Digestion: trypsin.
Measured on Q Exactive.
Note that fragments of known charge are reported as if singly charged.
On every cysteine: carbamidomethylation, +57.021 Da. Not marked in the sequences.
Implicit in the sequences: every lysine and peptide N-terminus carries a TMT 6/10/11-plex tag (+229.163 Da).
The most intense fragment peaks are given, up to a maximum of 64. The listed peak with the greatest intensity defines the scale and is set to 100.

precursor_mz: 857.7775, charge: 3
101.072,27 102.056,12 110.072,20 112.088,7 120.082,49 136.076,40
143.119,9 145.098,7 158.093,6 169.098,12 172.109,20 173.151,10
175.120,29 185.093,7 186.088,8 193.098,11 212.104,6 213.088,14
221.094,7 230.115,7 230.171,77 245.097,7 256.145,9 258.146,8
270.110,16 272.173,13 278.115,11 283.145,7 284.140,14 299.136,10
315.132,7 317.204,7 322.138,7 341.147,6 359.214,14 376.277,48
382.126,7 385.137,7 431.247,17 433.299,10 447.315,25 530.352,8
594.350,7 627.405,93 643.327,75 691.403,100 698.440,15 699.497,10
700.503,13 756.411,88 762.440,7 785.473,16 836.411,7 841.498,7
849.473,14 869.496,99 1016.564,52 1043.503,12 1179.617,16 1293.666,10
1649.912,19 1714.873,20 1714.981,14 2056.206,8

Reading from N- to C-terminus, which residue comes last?
Lysine [K].

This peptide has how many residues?
It has 20 residues.

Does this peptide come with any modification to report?
Yes. Modification list: oxidation on M18.

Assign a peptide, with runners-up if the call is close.
SNPDIIFYGGAETQSAPM[Oxidation]AK, confident

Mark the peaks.
- imm(Q), 101.072
- imm(E), 102.056
- imm(F), 120.082
- imm(Y), 136.076
- internal AP, 169.098
- internal PD-CO, 185.093
- internal GGA, 186.088
- internal YG-CO, 193.098
- internal NP, 212.104
- internal PD, 213.088
- internal YG, 221.094
- internal TQ, 230.115
- cleaved tag, 230.171
- internal PM[Oxidation], 245.097
- internal YGG, 278.115
- internal GGAE, 315.132
- b1, 317.204
- y1, 376.277
- b2, 431.247
- y2, 447.315
- y3-CH4SO, 530.352
- y3, 594.350
- y4-CH4SO, 627.405
- b4, 643.327
- y4, 691.403
- y5-CH4SO, 698.440
- b5, 756.411
- y5, 762.440
- y6-CH4SO, 785.473
- a6, 841.498
- y6, 849.473
- b6, 869.496
- b7, 1016.564
- b10, 1293.666

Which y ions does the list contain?
y1, y2, y3, y4, y5 and y6.

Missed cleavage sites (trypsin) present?
Missed sites: 0.